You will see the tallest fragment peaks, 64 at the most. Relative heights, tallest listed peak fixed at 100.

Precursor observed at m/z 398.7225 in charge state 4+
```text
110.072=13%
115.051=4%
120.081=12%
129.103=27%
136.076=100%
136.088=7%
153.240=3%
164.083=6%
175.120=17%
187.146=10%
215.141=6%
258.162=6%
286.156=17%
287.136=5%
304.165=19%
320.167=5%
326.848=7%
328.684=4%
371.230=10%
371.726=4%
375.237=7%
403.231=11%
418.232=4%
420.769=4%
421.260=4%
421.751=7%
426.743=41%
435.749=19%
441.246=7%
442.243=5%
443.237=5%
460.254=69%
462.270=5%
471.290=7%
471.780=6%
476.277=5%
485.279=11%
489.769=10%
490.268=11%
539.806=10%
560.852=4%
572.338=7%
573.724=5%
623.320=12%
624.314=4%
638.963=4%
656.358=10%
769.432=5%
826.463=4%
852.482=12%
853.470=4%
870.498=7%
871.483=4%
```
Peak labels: y1 (175.12) | y2 (304.17) | y3 (403.23) | y4 (460.25) | y5 (623.32) | b4 (462.27) | b6 (656.36) | b6²⁺ (328.68) | b7 (769.43) | b8 (870.50) | b8²⁺ (435.75) | b9²⁺ (485.28) | y2-H2O (286.16) | y2-NH3 (287.14) | y4-H2O (442.24) | y4-NH3 (443.24) | b6-NH3²⁺ (320.17) | b8-H2O (852.48) | b8-NH3 (853.47) | b8-H2O²⁺ (426.74) | b9-H2O²⁺ (476.28) | internal LT-CO (187.15) | internal LT (215.14) | internal GLTV (371.23) | imm H (110.07) | imm Y (136.08)
Ranked matches:
1. KGIYHGLTVYGVER, 0.99
Theoretical neutral mass: 1590.8518 Da; Matched intensity: 70%; Bonds covered: 9 of 13; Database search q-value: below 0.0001; Species: Acididesulfobacillus acetoxydans; Measured neutral mass: 1590.861 Da; Order not fixed by the main ion series: K1-Y4, H5-G6

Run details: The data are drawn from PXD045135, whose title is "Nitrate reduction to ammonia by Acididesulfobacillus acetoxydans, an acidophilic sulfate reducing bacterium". The sample was sourced from Acididesulfobacillus acetoxydans. The sample: strain: DSM 29876; material: cells; medium: anoxic basal medium with glycerol and yeast extract; time: mid-exponential phase; treatment: nitrate as electron acceptor (20 mM nitrate). The digestion used trypsin. Instrument: Orbitrap Exploris 480 (fragmentation by HCD).